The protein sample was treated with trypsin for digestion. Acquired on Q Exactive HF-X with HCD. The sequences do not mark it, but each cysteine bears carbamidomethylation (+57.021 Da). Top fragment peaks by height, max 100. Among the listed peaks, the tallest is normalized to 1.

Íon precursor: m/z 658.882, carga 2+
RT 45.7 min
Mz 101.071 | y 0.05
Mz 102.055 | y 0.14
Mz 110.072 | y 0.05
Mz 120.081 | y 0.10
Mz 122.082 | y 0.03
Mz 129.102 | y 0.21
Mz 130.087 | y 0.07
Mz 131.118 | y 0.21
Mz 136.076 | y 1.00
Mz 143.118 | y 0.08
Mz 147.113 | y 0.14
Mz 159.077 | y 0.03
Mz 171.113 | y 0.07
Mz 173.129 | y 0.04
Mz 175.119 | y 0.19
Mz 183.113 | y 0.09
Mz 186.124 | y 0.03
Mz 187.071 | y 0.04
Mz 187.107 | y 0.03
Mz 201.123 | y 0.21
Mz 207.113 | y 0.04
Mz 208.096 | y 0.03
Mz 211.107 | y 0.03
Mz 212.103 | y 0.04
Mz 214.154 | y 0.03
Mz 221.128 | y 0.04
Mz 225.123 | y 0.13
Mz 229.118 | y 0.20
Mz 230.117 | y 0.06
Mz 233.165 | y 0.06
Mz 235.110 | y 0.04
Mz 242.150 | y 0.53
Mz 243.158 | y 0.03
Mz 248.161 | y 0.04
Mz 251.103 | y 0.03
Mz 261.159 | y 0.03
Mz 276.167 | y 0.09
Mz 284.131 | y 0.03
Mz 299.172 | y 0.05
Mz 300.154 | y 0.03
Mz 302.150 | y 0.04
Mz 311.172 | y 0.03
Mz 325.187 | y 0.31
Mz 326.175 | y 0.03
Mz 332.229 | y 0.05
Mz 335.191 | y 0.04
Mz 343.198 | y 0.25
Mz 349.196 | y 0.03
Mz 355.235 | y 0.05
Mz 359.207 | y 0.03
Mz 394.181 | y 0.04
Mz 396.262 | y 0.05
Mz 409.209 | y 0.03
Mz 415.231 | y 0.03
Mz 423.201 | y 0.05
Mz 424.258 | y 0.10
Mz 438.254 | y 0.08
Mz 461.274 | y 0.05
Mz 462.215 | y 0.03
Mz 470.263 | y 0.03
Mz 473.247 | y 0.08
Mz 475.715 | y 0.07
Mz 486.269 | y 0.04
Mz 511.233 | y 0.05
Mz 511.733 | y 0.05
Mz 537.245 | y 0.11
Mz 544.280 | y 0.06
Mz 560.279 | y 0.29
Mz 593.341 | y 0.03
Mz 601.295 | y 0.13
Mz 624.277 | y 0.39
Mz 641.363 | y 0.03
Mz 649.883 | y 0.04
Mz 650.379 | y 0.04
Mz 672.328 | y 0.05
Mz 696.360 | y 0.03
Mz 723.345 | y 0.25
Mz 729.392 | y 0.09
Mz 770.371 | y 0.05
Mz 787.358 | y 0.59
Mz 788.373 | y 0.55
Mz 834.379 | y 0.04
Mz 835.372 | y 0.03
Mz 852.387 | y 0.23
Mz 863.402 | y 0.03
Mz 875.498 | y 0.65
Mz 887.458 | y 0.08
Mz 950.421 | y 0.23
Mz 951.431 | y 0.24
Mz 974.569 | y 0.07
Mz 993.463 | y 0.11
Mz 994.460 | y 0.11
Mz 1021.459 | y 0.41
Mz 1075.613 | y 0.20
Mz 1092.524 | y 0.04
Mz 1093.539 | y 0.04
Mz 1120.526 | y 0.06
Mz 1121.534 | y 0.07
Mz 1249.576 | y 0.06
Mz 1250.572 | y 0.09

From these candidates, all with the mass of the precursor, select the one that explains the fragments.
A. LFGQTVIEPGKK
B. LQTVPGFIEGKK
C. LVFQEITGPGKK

B
The number of matched b and y ions is 3 for A, 9 for B and 2 for C.

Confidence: very high
Explained peaks:
- imm(Q), 101.07
- imm(E), 102.06
- imm(F), 120.08
- y1-H2O, 129.10
- y1-NH3, 130.09
- y1, 147.11
- a2, 214.15
- b2-NH3, 225.12
- b2, 242.15
- IEG internal, 300.15
- PGF internal, 302.15
- b3-H2O, 325.19
- b3-NH3, 326.18
- y3, 332.23
- b3, 343.20
- PGFI internal, 415.23
- b4-H2O, 424.26
- y8++, 438.25
- y4, 461.27
- PGFIE internal, 544.28
- y11-H2O++, 593.34
- prec-H2O++, 649.88
- prec-H2O++ 13C, 650.38
- y8, 875.50
- y9, 974.57
- y10, 1075.61
Probable co-eluting peptide: SRIEDADYAVEVSNM[Oxidation]TR, 3+, precursor 657.97. Ions: y1 175.12, y2 276.17, y3 423.20, b4 486.27, y4 537.25, b5 601.30, y5 624.28, b6 672.33, y6 723.35, b7 787.36, y7 852.39, b8 950.42, b9 1021.46, b10 1120.53, b11 1249.58